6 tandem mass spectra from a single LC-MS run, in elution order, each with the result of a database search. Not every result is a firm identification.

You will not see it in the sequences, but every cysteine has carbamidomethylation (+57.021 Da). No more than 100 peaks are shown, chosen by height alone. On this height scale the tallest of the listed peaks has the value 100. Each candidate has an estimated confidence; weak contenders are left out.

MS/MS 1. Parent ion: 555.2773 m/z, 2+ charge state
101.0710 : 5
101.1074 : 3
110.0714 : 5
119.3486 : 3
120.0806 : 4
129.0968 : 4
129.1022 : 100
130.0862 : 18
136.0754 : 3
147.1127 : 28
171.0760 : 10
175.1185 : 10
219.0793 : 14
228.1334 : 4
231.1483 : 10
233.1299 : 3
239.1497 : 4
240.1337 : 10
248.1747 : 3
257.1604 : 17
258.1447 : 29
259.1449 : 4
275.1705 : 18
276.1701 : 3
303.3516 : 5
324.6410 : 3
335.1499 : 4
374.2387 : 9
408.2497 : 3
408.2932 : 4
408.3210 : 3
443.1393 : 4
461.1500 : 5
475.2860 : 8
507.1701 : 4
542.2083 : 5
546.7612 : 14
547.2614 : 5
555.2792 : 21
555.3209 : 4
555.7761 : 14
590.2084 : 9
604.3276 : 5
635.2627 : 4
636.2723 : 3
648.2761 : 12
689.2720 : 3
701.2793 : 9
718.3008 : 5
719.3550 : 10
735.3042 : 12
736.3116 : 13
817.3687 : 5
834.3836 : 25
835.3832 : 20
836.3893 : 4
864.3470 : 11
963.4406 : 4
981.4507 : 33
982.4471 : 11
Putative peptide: KM[Oxidation]ETETVQK (90%)
Precursor error: -3.0 ppm
Matched intensity: 60%
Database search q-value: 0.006
Residues the ladder does not order: M2-T4
Fragment matches: Q immonium (101.07); a1 (101.11); y1-18 (129.10); y1-17 (130.09); y1 (147.11); y2-18 (257.16); y2-17 (258.14); y2 (275.17); y3 (374.24); y4 (475.29); internal-M[Oxidation]ETE (507.17); precursor-17^2 (546.76); precursor-17^2 13C (547.26); precursor^2 (555.28); precursor^2 13C (555.78); y5 (604.33); b5 (635.26); b6-18 (718.30); b6 (736.31); b7-18 (817.37); b8 (963.44); y8 (981.45); y8 13C (982.45)

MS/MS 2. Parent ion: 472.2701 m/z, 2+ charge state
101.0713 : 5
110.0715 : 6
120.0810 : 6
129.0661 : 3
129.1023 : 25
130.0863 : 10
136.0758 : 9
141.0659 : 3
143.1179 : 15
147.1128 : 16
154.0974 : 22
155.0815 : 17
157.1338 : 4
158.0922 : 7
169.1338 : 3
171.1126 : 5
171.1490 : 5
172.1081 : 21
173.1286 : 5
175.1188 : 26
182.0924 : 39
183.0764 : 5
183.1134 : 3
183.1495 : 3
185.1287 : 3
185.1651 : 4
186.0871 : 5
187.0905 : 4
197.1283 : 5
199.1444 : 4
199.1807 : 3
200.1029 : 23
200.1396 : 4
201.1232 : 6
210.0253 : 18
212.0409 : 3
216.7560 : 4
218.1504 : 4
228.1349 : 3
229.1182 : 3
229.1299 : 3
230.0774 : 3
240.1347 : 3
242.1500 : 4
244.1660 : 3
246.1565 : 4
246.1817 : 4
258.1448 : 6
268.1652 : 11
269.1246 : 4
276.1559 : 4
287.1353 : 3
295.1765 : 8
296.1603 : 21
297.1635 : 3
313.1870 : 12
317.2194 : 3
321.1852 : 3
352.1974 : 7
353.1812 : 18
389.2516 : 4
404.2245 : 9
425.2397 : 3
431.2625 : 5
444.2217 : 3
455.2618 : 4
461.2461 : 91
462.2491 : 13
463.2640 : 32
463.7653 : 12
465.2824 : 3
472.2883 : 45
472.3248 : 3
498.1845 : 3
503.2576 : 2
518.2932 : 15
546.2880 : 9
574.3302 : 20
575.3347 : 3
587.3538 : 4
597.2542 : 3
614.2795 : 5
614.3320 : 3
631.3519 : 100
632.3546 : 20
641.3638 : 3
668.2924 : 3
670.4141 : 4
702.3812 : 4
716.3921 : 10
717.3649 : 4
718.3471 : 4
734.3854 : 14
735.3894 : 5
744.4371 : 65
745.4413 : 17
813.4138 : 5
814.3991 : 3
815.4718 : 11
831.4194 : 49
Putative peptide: unassigned

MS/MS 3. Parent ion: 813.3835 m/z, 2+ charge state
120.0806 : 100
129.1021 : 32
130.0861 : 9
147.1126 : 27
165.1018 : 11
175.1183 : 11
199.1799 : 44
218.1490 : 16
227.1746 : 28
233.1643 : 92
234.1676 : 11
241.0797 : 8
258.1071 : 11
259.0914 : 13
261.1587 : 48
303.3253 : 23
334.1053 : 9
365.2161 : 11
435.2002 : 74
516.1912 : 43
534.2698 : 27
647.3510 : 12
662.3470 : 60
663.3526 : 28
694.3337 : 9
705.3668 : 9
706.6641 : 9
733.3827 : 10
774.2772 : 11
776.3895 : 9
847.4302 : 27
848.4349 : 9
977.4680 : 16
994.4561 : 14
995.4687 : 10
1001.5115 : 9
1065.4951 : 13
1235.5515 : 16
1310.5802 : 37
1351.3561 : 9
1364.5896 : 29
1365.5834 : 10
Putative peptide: no peptide assigned

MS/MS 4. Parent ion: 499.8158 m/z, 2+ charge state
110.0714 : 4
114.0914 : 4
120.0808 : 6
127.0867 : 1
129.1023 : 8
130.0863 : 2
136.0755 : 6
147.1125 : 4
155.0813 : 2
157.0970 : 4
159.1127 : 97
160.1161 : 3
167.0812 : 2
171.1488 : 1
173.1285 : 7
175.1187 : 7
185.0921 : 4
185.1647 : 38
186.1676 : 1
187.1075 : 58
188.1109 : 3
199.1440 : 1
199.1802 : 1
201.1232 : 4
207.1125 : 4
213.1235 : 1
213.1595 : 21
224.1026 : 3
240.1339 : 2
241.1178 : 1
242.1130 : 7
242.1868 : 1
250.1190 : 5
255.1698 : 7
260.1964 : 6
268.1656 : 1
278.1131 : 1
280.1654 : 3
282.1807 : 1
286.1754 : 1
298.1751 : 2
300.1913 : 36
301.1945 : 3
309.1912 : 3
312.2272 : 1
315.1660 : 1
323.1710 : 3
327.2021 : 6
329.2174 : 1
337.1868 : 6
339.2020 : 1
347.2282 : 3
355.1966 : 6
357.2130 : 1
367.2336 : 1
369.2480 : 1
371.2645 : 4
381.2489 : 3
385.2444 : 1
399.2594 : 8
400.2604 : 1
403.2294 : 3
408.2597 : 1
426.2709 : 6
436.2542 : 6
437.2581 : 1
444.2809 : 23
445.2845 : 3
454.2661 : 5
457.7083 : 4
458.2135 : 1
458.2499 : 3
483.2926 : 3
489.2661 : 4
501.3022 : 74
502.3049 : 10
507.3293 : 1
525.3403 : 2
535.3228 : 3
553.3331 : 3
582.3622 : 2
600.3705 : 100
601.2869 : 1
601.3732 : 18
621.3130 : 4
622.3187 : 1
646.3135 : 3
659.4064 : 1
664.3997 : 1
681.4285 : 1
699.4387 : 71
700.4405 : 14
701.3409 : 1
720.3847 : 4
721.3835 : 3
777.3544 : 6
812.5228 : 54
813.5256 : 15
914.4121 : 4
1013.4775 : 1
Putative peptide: SVIVVGPSLK (95%)
Precursor error: -0.1 ppm
Matched intensity: 74%
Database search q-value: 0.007
Residues the ladder does not order: S1-V2, V5-G6
Fragment matches: internal-GP-28 (127.09); y1-18 (129.10); y1-17 (130.09); y1 (147.11); internal-GP (155.08); internal-VG (157.10); a2 (159.11); a2 13C (160.12); internal-PS-18 (167.08); internal-VV-28 (171.15); internal-SL-28 (173.13); internal-PS (185.09); internal-VI-28 (185.16); internal-VI-28 13C (186.17); b2 (187.11); b2 13C (188.11); internal-VV (199.14); internal-SL (201.12); internal-VI (213.16); internal-GPS-18 (224.10); internal-GPS (242.11); y2-18 (242.19); y2 (260.20); internal-PSL-18 (280.17); b3-18 (282.18); internal-PSL (298.18); b3 (300.19); b3 13C (301.19); internal-VIV (312.23); y3-18 (329.22); y3 (347.23); internal-GPSL (355.20); internal-IVVG (369.25); a4 (371.26); b4-18 (381.25); b4 (399.26); b4 13C (400.26); y4-18 (426.27); y4 (444.28); y4 13C (445.28); y5-18 (483.29); y6-18 (582.36); y6 (600.37); y6 13C (601.37); y7-18 (681.43); y7 (699.44); y7 13C (700.44); y8 (812.52); y8 13C (813.53)

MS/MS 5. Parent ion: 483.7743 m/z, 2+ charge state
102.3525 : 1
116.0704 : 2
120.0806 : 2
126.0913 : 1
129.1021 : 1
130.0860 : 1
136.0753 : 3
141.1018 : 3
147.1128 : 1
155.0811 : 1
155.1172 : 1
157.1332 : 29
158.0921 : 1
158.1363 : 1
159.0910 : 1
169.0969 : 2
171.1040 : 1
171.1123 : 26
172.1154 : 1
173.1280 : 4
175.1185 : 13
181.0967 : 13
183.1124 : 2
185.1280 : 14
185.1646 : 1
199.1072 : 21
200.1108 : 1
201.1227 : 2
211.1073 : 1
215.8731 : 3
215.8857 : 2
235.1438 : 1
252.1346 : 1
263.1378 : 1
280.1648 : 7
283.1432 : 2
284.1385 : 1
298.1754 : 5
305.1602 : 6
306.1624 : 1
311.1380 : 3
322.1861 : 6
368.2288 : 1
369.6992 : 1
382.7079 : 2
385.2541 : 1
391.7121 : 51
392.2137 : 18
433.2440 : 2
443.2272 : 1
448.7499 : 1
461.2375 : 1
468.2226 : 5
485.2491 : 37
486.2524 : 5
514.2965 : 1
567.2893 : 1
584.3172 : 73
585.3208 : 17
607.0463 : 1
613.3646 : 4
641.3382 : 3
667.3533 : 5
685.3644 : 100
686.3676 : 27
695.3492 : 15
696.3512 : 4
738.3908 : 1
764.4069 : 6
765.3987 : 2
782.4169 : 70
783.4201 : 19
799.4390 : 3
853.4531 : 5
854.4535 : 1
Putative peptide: LAPTVYFR (95%)
Precursor error: +0.6 ppm
Matched intensity: 85%
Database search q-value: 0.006
Residues the ladder does not order: V5-Y6
Fragment matches: F immonium (120.08); Y immonium (136.08); internal-AP-28 (141.10); a2 (157.13); y1-17 (158.09); a2 13C (158.14); internal-AP (169.10); internal-PT-28 (171.11); internal-PT-28 13C (172.12); internal-TV-28 (173.13); y1 (175.12); internal-PT-18 (181.10); internal-TV-18 (183.11); b2 (185.13); internal-PT (199.11); internal-PT 13C (200.11); internal-TV (201.12); internal-VY-28 (235.14); internal-VY (263.14); internal-PTV-18 (280.16); internal-YF-28 (283.14); internal-PTV (298.18); y2-17 (305.16); y2-17 13C (306.16); internal-YF (311.14); y2 (322.19); y6-18^2 (382.71); y6^2 (391.71); y6^2 13C (392.21); internal-PTVY (461.24); y3-17 (468.22); y4-17 (567.29); y4 (584.32); y4 13C (585.32); y5-18 (667.35); y5 (685.36); y5 13C (686.37); y6-18 (764.41); y6 (782.42); y6 13C (783.42); y7 (853.45); y7 13C (854.45)

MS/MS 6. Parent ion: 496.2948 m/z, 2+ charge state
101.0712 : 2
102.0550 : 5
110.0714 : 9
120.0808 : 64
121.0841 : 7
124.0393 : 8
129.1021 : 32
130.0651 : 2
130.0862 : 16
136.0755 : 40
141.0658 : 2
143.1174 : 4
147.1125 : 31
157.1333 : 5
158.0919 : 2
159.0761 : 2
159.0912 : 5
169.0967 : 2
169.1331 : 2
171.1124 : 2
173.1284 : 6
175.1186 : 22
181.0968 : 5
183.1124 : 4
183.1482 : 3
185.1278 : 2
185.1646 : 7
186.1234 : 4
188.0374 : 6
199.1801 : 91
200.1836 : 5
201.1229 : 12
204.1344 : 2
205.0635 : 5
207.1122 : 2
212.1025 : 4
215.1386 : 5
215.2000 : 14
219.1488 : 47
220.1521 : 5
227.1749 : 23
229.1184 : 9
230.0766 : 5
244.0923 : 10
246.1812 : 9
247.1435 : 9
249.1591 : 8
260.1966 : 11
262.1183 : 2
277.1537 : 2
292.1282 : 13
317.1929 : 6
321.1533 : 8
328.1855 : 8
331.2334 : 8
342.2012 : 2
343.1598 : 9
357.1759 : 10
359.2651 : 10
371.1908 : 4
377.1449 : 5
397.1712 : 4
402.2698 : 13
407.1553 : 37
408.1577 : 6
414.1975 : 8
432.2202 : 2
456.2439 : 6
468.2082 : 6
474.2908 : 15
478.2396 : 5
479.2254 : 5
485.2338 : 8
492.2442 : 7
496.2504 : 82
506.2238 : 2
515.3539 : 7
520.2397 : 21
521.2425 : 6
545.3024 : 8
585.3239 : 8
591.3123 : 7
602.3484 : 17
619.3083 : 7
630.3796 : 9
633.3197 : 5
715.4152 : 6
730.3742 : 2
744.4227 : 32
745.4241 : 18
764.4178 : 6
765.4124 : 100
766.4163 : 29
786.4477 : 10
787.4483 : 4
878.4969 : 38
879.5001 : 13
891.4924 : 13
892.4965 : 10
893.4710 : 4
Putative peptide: ILYQDLVK (98%)
Precursor error: +0.1 ppm
Matched intensity: 46%
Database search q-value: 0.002
Residues the ladder does not order: none
Fragment matches: Q immonium (101.07); y1-18 (129.10); y1-17 (130.09); Y immonium (136.08); y1 (147.11); a2 (199.18); a2 13C (200.18); b2 (227.17); y2 (246.18); internal-DLV (328.19); internal-QDL (357.18); y3 (359.27); internal-YQD (407.16); internal-YQD 13C (408.16); internal-QDLV (456.24); y4 (474.29); internal-LYQD (520.24); internal-LYQD 13C (521.24); y5-17 (585.32); y5 (602.35); b5 (633.32); y6 (765.41); y6 13C (766.42); y7 (878.50); y7 13C (879.50)

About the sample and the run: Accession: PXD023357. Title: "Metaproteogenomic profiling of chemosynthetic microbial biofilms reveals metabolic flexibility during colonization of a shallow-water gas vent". Recorded for this sample: organism: microbial mat metagenome (Epsilon- and Gammaproteobacteria); material: filamentous microbial biofilm; setting: shallow-water marine gas vent, about 3 m depth; extract: total protein, Laemmli buffer and urea, in-gel trypsin digest; method: label-free nanoLC-MS/MS, C18, Q Exactive HF, data-dependent acquisition. Digested with trypsin.